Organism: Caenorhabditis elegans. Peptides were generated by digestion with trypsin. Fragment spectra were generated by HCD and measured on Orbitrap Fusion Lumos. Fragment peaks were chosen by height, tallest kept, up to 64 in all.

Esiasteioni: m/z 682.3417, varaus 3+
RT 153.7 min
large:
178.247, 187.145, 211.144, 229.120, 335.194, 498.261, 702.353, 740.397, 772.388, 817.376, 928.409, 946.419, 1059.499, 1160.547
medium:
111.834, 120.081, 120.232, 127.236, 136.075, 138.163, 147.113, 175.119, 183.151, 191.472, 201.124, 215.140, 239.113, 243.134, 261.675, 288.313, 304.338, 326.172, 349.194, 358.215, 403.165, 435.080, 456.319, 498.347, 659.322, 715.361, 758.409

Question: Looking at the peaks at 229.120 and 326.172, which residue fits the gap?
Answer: The residue matching the gap of 97.052 is proline (P), residue mass 97.053.

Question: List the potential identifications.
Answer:
#1 IDPLFEGLTIEN(deam)GFYTSK: very strong

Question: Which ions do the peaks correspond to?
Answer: immonium F (120.081), immonium Y (136.075), y1 (147.113), internal-PL-CO (183.151), internal-LT-CO (187.145), a2 (201.124), internal-PL (211.144), internal-LT (215.140), b2 (229.120), internal-IE (243.134), b3 (326.172), y3 (335.194), internal-PLF (358.215), y4 (498.261), y6 (702.353), b6 (715.361), b7 (772.388), y7 (817.376), y8-H2O (928.409), y8 (946.419), y9 (1059.499), y10 (1160.547)

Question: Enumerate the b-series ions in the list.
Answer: b2, b3, b6 and b7.

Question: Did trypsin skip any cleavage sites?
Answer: No site was missed.

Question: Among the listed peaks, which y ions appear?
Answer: y1, y3, y4, y6, y7, y8, y9 and y10.

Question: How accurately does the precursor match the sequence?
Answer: The error is -0.4 ppm relative to the theoretical m/z of 682.3420.